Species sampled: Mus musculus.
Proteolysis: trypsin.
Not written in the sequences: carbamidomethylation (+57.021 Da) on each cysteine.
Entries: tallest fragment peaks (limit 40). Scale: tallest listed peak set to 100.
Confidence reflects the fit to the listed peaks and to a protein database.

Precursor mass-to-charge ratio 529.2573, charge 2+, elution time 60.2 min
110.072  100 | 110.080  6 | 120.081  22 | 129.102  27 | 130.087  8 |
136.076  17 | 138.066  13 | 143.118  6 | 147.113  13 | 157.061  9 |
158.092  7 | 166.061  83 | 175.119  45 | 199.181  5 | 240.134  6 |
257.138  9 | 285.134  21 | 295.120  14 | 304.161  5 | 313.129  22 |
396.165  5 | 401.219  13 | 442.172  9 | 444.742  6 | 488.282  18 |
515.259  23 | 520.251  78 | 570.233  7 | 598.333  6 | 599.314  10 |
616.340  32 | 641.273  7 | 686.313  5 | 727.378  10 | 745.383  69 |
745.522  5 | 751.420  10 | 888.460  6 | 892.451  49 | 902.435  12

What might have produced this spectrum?
1. (+27.99)-HFEQAIER (prob. 0.90)

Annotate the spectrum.
175.12 y_1 +R | 304.16 y_2 +E | 488.28 y_4 +AI | 616.34 y_5 +Q | 745.38 y_6 +E | 892.45 y_7 +F | 166.06 b_1 +(+27.99)-H | 313.13 b_2 +F | 442.17 b_3 +E | 570.23 b_4 +Q | 641.27 b_5 +A | 158.09 y_1-NH3 | 598.33 y_5-H2O | 599.31 y_5-NH3 | 727.38 y_6-H2O | 295.12 b_2-H2O | 138.07 a_1 | 285.13 a_2 | 520.25 precursor-H2O²⁺ | 110.07 imm H | 120.08 imm F

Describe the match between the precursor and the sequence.
The error is +1.1 ppm, given a calculated m/z of 529.2567.